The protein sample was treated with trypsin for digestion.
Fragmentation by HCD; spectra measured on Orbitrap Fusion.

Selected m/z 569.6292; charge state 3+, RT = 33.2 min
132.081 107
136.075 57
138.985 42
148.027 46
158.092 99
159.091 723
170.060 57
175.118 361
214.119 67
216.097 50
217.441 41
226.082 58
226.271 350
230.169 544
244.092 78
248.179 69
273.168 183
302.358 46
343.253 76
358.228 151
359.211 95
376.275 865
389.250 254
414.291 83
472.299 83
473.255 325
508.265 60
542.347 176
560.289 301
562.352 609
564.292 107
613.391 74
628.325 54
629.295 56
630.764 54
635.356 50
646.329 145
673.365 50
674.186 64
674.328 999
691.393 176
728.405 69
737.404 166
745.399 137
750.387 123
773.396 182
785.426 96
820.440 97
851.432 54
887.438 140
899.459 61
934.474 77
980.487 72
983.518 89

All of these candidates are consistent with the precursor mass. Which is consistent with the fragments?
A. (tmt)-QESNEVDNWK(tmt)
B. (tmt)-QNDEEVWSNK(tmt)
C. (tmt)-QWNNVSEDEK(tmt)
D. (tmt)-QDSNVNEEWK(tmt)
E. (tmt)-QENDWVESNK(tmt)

The answer is (tmt)-QDSNVNEEWK(tmt), option D. b and y ions matched in the spectrum: 3 for A, 2 for B, 2 for C, 11 for D and 2 for E.

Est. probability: 99%
Assignments: b(4) at 674.328; y(1) at 376.275; Imm-W at 159.091; y(2) at 562.352; whole tag at 230.169; b(2) at 473.255; b(3) at 560.289; y(2)-NH3²⁺ at 273.168; b(5) at 773.396; y(3) at 691.393; b(1) at 358.228; a(4) at 646.329; b(6) at 887.438; a(5) at 745.399; y(4) at 820.440; internal NE at 244.092; y(5) at 934.474; internal NV at 214.119; y(6)-H2O²⁺ at 508.265; internal NE-H2O at 226.082; internal NE-CO at 216.097